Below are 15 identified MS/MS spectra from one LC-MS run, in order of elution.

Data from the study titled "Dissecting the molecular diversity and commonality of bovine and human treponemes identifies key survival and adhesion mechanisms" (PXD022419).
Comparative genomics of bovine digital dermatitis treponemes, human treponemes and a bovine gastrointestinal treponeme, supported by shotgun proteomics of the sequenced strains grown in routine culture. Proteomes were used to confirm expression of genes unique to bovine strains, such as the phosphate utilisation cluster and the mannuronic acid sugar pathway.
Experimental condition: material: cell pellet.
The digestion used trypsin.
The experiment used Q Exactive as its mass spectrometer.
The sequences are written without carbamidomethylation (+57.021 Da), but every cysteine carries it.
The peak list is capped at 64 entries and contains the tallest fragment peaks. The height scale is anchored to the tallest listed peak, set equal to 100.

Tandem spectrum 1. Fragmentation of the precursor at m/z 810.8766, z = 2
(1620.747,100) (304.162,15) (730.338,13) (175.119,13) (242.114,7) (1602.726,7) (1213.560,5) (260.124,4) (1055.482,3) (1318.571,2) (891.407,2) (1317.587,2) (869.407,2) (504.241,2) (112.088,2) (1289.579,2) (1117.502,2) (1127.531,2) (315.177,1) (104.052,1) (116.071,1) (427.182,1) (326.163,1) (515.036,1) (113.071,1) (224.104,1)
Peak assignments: 175.119 y1+, 304.162 y2+, 504.241 y4+, 730.338 y6+, 260.124 b3+, 891.407 b8+, 1117.502 b10+, 1317.587 b12+, 869.407 y7-NH3+, 1055.482 y8-NH3+, 1213.560 y10-NH3+, 242.114 b3-H2O+, 1620.747 prec+, 427.182 internal-PEAE, 104.052 M immonium, 112.088 R-NH3 immonium
Suggested sequence: ASTMSAWRPEAEER (strong)
Precursor error: +1.5 ppm

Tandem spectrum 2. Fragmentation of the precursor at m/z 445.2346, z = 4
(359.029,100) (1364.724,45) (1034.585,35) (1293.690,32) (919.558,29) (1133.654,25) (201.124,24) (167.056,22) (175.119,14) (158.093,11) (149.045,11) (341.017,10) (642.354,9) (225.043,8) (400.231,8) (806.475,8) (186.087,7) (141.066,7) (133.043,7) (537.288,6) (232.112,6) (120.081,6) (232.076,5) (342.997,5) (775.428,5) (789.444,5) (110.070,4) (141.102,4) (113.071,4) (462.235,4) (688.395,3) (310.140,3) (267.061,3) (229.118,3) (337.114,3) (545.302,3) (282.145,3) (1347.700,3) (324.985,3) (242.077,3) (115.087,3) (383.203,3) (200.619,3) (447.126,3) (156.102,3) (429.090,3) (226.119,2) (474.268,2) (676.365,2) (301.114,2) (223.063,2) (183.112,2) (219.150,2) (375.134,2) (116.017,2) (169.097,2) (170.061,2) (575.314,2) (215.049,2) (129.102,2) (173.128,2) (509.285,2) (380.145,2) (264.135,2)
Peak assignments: 175.119 y1+, 400.231 y3+, 200.619 y3++, 537.288 y4+, 806.475 y6+, 919.558 y7+, 1034.585 y8+, 1133.654 y9+, 1293.690 y10+, 1364.724 y11+, 186.087 b2+, 301.114 b3+, 383.203 y3-NH3+, 676.365 y5-NH3+, 789.444 y6-NH3+, 509.285 y8-NH3++, 1347.700 y11-NH3+, 158.093 a2+, 201.124 internal-DI-CO, 226.119 internal-PQ, 229.118 internal-DI, 232.076 internal-AC, 375.134 internal-CVD, 110.070 H immonium, 133.043 C(cam) immonium
Suggested sequence: NADIACVDIIRHPQR (very strong)
Precursor error: +2.2 ppm

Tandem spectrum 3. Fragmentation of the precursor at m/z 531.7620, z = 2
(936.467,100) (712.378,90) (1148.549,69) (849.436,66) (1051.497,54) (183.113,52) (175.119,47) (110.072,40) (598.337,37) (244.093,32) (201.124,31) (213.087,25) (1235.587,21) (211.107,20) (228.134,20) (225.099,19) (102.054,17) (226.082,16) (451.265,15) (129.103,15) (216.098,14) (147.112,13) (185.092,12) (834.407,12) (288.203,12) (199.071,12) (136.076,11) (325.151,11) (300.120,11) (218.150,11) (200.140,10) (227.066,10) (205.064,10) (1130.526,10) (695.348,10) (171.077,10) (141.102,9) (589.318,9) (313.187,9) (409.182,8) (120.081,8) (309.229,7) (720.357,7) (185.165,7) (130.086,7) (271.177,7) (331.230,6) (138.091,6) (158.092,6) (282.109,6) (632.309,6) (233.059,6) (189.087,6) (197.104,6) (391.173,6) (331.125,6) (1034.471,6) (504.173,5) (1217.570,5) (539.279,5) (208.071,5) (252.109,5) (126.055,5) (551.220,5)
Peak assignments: 147.112 y1+, 218.150 y2+, 331.230 y3+, 589.318 y5+, 720.357 y6+, 834.407 y7+, 129.103 y1-H2O+, 130.086 y1-NH3+, 200.140 y2-H2O+, 211.107 b2-H2O+, 325.151 b3-H2O+, 102.054 a1+, 201.124 a2+
Suggested sequence: EVNMEELAK (strong)
Precursor error: +2.9 ppm
Probable second peptide in the scan: INESPDSHNFYLR, 3+, precursor 531.26. Ions: 175.119 y1+, 228.134 b2+, 288.203 y2+, 451.265 y3+, 598.337 y4+, 712.378 y5+, 849.436 y6+, 936.467 y7+, 1051.497 y8+, 1148.549 y9+

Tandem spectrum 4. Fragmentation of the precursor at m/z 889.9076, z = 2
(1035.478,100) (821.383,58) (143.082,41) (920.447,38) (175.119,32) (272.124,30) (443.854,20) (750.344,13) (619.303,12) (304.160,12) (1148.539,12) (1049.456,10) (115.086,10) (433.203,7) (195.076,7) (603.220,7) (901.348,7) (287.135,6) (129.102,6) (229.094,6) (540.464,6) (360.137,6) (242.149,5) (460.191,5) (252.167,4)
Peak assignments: 175.119 y1+, 304.160 y2+, 433.203 y3+, 619.303 y5+, 750.344 y6+, 821.383 y7+, 920.447 y8+, 1035.478 y9+, 143.082 b2+, 272.124 b3+, 287.135 y2-NH3+, 115.086 a2+, 229.094 internal-NN
Suggested sequence: AAEMNNIDVAMSVEER (very strong)
Precursor error: +1.8 ppm

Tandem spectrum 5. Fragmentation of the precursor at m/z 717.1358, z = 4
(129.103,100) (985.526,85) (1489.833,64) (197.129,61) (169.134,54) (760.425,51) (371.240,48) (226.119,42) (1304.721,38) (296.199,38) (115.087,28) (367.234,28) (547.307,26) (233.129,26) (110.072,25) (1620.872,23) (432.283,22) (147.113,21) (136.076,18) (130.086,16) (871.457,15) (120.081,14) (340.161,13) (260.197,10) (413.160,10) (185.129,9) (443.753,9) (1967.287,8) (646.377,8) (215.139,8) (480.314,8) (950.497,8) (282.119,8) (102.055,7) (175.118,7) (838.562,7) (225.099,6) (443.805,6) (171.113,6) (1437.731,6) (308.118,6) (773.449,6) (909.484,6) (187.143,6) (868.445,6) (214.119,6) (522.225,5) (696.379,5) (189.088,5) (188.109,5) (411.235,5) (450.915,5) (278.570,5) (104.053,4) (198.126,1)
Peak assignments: 147.113 y1+, 260.197 y2+, 432.283 y4+, 547.307 y5+, 646.377 y6+, 760.425 y7+, 985.526 y9+, 1489.833 b15+, 1620.872 b16+, 129.103 y1-H2O+, 130.086 y1-NH3+, 871.457 y8-NH3+, 282.119 internal-SHG, 296.199 internal-PVV, 340.161 internal-PQN, 367.234 internal-PVVA, 413.160 internal-SHGM, 480.314 internal-PVVAL, 102.055 E immonium, 104.053 M immonium, 110.072 H immonium, 136.076 Y immonium
Suggested sequence: GKPVVALESTIISHGMPYPQNVDTALK (strong)
Precursor error: +1.2 ppm

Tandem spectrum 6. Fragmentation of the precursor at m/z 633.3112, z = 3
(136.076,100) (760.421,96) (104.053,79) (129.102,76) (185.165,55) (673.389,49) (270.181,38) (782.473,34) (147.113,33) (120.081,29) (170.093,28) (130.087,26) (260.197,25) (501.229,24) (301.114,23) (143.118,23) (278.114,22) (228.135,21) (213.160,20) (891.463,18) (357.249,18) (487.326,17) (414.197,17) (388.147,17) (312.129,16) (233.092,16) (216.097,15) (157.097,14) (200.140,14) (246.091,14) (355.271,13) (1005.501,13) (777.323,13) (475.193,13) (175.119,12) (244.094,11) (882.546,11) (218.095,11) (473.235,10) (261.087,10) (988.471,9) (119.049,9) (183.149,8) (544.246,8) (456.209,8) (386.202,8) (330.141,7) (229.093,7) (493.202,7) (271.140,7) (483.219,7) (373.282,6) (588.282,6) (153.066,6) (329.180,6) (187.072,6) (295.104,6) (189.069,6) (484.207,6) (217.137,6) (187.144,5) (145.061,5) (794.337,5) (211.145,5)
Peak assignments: 147.113 y1+, 260.197 y2+, 373.282 y3+, 187.144 y3++, 487.326 y4+, 673.389 y6+, 760.421 y7+, 891.463 y8+, 1005.501 y9+, 278.114 b2+, 493.202 b4+, 129.102 y1-H2O+, 130.087 y1-NH3+, 355.271 y3-H2O+, 988.471 y9-NH3+, 261.087 b2-NH3+, 475.193 b4-H2O+, 588.282 b5-H2O+, 777.323 b7-NH3+, 145.061 internal-SG, 157.097 internal-GV, 187.072 internal-GE, 189.069 internal-MG, 200.140 internal-NL-CO, 216.097 internal-NT, 218.095 internal-NM-CO, 228.135 internal-NL, 229.093 internal-NN, 244.094 internal-EN, 246.091 internal-NM, 271.140 internal-GVN, 301.114 internal-GEN, 312.129 internal-NNT-H2O, 329.180 internal-NTL, 330.141 internal-NNT, 388.147 internal-SGEN, 414.197 internal-GENL, 104.053 M immonium, 136.076 Y immonium
Suggested sequence: YNNTLMGVNMSGENLLK (very strong)
Precursor error: +2.3 ppm

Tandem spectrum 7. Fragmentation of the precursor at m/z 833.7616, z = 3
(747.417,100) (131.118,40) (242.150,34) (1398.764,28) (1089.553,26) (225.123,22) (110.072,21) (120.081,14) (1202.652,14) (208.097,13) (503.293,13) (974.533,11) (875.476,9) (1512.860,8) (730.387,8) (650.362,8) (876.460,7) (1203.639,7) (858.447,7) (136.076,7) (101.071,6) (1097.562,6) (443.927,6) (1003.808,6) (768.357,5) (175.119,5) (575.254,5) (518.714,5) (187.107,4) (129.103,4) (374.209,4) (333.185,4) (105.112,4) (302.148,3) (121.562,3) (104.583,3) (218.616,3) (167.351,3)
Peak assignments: 175.119 y1+, 333.185 y3+, 503.293 y5+, 650.362 y6+, 747.417 y7+, 374.209 y7++, 875.476 y8+, 974.533 y9+, 1089.553 y10+, 1202.652 y11+, 242.150 b2+, 730.387 y7-NH3+, 858.447 y8-NH3+, 1398.764 y13-CH4SO+, 225.123 b2-NH3+, 302.148 internal-PFG, 101.071 Q immonium, 110.072 H immonium, 120.081 F immonium
Suggested sequence: LQTGGTDNHLM[+15.9949]LIDVQPFGLTGR (strong)
Precursor error: +1.7 ppm

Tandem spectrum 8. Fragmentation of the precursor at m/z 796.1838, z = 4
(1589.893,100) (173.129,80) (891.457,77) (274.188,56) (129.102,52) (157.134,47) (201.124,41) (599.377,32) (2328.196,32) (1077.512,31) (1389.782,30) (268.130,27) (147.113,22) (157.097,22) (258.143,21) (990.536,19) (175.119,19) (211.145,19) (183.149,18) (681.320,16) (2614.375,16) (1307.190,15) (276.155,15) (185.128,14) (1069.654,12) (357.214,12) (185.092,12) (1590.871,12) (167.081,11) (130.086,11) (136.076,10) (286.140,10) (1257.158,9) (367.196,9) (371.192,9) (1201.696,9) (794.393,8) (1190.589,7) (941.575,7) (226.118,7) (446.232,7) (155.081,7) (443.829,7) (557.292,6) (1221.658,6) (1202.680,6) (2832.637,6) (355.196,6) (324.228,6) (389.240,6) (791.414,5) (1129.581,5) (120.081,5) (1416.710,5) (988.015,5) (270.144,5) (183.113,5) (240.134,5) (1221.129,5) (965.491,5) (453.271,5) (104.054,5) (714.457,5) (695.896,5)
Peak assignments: 175.119 y1+, 274.188 y2+, 681.320 y5+, 794.393 y6+, 891.457 y7+, 446.232 y7++, 1077.512 y9+, 1190.589 y10+, 965.491 y17++, 2328.196 y21+, 1307.190 y24++, 185.128 b2+, 695.896 b14-H2O++, 157.134 a2+, 226.118 internal-PGA, 268.130 internal-PST-H2O, 286.140 internal-PST, 355.196 internal-KEP, 357.214 internal-TAIA, 371.192 internal-ALGE, 557.292 internal-PSTVTA, 136.076 Y immonium
Suggested sequence: ALPSTVTAIAVLDRTKEPGALGEPLYEDVR (strong)
Precursor error: +1.0 ppm

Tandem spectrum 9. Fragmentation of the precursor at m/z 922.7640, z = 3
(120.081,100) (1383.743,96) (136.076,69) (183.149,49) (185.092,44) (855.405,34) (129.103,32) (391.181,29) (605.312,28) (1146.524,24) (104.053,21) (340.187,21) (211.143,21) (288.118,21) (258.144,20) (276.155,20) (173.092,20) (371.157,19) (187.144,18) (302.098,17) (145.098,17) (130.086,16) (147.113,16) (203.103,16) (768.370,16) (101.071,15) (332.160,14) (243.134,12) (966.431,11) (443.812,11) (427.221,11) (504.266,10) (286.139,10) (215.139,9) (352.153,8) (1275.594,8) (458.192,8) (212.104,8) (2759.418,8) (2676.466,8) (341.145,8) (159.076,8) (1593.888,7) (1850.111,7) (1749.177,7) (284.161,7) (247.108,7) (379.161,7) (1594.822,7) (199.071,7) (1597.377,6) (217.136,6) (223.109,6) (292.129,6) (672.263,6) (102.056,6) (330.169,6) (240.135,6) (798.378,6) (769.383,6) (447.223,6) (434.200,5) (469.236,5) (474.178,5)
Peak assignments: 147.113 y1+, 276.155 y2+, 391.181 y3+, 504.266 y4+, 605.312 y5+, 768.370 y6+, 855.405 y7+, 203.103 b2+, 447.223 b4+, 1146.524 b11+, 129.103 y1-H2O+, 130.086 y1-NH3+, 258.144 y2-H2O+, 966.431 y8-NH3+, 185.092 b2-H2O+, 332.160 b3-H2O+, 159.076 internal-TG, 183.149 internal-PI-CO, 187.144 internal-TL-CO, 211.143 internal-PI, 215.139 internal-TL, 243.134 internal-IE, 286.139 internal-SPT, 292.129 internal-YQ, 340.187 internal-PIE, 371.157 internal-PTGD, 379.161 internal-YQS, 101.071 Q immonium, 102.056 E immonium, 104.053 M immonium, 120.081 F immonium, 136.076 Y immonium
Suggested sequence: TTFPIESPTGDMTLEYQSYTLDEK (strong)
Precursor error: +2.6 ppm

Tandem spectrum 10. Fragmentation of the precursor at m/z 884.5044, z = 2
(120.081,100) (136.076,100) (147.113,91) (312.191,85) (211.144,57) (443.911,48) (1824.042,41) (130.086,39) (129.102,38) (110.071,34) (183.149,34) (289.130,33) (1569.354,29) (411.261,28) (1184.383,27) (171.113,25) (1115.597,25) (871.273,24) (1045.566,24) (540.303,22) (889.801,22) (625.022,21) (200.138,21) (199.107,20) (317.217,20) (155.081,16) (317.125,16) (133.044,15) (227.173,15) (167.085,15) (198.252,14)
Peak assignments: 147.113 y1+, 317.217 y3+, 199.107 b2+, 312.191 b3+, 411.261 b4+, 540.303 b5+, 129.102 y1-H2O+, 130.086 y1-NH3+, 171.113 a2+, 183.149 internal-PL-CO, 211.144 internal-PL, 110.071 H immonium, 136.076 Y immonium
Suggested sequence: TPLVELAHLSNYLGIK (strong)
Precursor error: +0.7 ppm

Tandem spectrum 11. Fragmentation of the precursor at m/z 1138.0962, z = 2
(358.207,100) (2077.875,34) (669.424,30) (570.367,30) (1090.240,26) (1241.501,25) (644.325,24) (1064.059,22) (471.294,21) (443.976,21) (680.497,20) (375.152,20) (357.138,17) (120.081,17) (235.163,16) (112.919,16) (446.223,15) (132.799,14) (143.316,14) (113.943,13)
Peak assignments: 358.207 y4+, 471.294 y5+, 570.367 y6+, 669.424 y7+, 375.152 b4+, 644.325 b7+, 357.138 b4-H2O+, 120.081 F immonium
Suggested sequence: STEGVLGLISDGDSFQVVLGPGK (strong)
Precursor error: +1.5 ppm

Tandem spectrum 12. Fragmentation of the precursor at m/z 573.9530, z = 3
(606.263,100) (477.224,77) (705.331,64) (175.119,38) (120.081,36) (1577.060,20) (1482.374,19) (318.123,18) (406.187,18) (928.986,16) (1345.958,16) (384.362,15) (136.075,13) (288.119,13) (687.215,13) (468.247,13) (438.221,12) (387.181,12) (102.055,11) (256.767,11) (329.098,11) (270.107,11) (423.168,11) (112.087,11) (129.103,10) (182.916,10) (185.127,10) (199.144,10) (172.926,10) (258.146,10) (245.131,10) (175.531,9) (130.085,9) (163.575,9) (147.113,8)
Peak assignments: 175.119 y1+, 406.187 y3+, 477.224 y4+, 606.263 y5+, 705.331 y6+, 288.119 b3+, 387.181 b4+, 318.123 y2-NH3+, 270.107 b3-H2O+, 468.247 b5-H2O+, 102.055 a1+, 185.127 internal-LA, 199.144 internal-VV, 245.131 internal-ML, 258.146 internal-SAV, 112.087 R-NH3 immonium
Suggested sequence: ESAVVMLADVVEAACR (strong)
Precursor error: +2.3 ppm

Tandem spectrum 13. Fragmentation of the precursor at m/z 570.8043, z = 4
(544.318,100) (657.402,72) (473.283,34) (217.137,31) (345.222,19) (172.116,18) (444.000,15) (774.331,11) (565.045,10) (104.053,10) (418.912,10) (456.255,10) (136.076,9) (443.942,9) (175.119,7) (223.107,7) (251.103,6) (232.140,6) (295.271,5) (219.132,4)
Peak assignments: 175.119 y1+, 232.140 y2+, 345.222 y3+, 473.283 y4+, 544.318 y5+, 657.402 y6+, 456.255 y4-NH3+, 217.137 a2+, 223.107 internal-SY-CO, 251.103 internal-SY, 104.053 M immonium, 136.076 Y immonium
Suggested sequence: MLSYETLDKNVESIIAQLGR (strong)
Precursor error: +2.2 ppm

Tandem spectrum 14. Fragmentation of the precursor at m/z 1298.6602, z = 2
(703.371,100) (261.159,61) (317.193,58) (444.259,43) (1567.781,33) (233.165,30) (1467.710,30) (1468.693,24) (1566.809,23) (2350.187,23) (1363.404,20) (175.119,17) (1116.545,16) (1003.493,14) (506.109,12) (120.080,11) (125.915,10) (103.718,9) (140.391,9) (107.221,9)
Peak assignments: 175.119 y1+, 317.193 y3+, 703.371 y7+, 1003.493 y10+, 1116.545 y11+, 1467.710 y14+, 1566.809 y15+, 261.159 b2+, 233.165 a2+, 120.080 F immonium
Suggested sequence: IFIENGADGIVFGFLNADGTLDAAR (strong)
Precursor error: +3.4 ppm

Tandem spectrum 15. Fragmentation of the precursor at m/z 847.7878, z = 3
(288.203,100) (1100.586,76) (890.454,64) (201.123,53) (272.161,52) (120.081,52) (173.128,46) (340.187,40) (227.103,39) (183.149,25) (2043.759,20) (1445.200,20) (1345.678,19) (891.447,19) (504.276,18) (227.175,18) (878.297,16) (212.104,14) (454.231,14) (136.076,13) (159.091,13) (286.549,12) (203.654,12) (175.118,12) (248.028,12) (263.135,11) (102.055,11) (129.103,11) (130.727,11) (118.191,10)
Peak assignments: 175.118 y1+, 288.203 y2+, 504.276 y4+, 890.454 y8+, 1100.586 y10+, 201.123 b2+, 272.161 b3+, 173.128 a2+, 212.104 internal-NP, 227.103 internal-PE, 227.175 internal-II, 340.187 internal-PEI, 454.231 internal-NPEI, 102.055 E immonium, 120.081 F immonium
Suggested sequence: SLAVNPEIILFDEPLSALDTDLR (strong)
Precursor error: +1.6 ppm